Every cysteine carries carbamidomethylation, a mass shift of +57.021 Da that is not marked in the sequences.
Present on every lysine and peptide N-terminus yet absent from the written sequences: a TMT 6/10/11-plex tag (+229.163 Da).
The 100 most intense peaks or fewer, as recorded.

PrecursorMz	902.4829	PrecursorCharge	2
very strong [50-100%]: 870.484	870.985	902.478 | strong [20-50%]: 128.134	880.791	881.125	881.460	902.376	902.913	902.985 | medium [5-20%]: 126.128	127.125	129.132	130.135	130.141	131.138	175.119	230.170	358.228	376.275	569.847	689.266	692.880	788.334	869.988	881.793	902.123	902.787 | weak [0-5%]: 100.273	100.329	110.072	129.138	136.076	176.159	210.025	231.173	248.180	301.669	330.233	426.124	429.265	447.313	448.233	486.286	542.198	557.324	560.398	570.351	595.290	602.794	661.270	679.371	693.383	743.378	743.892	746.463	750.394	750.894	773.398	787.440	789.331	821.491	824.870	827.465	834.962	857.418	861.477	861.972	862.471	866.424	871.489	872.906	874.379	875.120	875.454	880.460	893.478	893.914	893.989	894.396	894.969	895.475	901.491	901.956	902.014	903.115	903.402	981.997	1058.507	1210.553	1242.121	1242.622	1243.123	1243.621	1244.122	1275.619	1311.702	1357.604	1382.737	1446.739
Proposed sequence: QAGASEM[+15.9949]VNAALGALR (confidence 80%)
Precursor neutral mass: 1802.951 Da
Annotation:
parent-CH4SO 2+ 870.484
parent-CH4SO 2+ isotope 870.985
parent 2+ 902.478
parent 2+ isotope 902.985
reporter 128.134
intact tag 230.170
reporter 126.128
reporter 127.125
reporter 131.138
reporter 130.141
reporter 130.135
reporter 129.132
b(1) 358.228
y(1) 175.119
b(2) 429.265
b(4) 557.324
a(1) 330.233
y(15)-CH4SO 1382.737
b(6) 773.398
parent-H2O 2+ 893.478
reporter 129.138
parent-CH4SO 2+ 2nd isotope 871.489
y(14)-CH4SO 1311.702
y(15) 1446.739
b(3) 486.286
intact tag isotope 231.173

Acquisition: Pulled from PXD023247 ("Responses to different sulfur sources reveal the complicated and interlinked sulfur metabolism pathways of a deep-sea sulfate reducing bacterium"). organism=Oceanidesulfovibrio marinus. Experimental condition: run type: fraction series; strain: CS1; material: cells. Digestion protease: trypsin. MS2 spectra: HCD, acquired on Q Exactive Plus.